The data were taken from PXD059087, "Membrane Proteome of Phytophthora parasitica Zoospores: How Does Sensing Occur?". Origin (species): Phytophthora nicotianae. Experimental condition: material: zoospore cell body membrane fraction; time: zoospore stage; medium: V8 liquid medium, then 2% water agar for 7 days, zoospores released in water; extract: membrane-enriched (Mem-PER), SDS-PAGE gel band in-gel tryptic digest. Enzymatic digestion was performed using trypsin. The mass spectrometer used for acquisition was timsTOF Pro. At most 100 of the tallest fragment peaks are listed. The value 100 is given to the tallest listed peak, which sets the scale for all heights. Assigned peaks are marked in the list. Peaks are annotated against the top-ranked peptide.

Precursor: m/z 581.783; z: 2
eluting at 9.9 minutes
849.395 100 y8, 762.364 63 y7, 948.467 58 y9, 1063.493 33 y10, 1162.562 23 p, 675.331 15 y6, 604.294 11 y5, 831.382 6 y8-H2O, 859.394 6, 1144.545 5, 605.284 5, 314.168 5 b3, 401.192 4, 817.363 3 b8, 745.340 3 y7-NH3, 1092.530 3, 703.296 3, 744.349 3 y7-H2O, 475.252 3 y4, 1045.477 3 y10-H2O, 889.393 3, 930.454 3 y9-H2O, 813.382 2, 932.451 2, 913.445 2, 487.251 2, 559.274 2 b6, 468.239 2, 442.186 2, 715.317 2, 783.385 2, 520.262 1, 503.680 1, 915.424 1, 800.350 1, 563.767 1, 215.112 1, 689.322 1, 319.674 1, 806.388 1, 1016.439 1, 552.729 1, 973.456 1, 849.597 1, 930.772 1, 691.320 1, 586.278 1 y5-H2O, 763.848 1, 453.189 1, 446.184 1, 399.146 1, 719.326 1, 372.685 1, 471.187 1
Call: VDVSSAEEAQK
Confidence in the match: 0.99
Mods: none; Monoisotopic mass: 1161.5513 Da; Intensity explained: 82%; Bonds covered: 8 of 10